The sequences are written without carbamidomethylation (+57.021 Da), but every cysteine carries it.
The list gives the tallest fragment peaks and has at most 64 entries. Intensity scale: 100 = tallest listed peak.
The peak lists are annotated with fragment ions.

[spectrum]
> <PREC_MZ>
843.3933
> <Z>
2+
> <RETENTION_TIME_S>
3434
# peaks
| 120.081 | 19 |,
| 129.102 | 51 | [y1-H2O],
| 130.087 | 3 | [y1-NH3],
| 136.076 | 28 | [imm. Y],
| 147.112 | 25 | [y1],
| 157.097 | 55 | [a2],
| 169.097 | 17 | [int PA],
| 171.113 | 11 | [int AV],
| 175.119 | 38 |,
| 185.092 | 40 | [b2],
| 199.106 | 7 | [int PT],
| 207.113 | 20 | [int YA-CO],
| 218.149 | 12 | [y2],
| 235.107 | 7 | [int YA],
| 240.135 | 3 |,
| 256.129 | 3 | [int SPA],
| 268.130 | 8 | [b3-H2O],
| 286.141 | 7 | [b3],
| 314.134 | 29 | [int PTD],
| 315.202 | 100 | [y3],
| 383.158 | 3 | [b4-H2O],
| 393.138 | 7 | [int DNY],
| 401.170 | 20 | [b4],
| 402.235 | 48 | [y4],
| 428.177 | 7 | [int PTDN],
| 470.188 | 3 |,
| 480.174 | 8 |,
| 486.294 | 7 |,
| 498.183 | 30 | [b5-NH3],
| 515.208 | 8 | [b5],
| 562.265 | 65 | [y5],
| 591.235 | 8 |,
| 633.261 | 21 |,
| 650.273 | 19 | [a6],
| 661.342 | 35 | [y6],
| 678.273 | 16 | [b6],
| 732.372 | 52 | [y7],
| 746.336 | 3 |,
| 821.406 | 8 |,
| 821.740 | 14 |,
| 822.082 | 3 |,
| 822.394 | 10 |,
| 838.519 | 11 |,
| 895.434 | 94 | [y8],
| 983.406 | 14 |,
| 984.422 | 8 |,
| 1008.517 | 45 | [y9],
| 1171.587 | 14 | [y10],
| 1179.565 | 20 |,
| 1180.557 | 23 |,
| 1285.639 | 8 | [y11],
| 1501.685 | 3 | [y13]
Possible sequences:
1. SPTDNYIYAVCSPAK, probability 99%
Formula: C74H112N18O25S | Error: -2.7 ppm | Intensity explained: 80% | Bond coverage: 13 of 14 | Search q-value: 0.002 | Specificity: one end was not made by the enzyme

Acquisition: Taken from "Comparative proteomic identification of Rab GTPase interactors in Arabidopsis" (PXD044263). The biological source of the sample is Arabidopsis thaliana. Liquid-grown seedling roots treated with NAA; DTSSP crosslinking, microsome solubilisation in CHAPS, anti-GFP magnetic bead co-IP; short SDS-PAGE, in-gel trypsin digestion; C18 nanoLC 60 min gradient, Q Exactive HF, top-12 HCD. Sample details: strain: Col-0; material: roots; treatment: naphthyl acetic acid; dose: 5 µM; time: 3 days after treatment (17 days growth); medium: 0.3x Murashige and Skoog, 1% sucrose, liquid; extract: anti-GFP co-immunoprecipitation of crosslinked microsomes. The proteins had been digested by trypsin.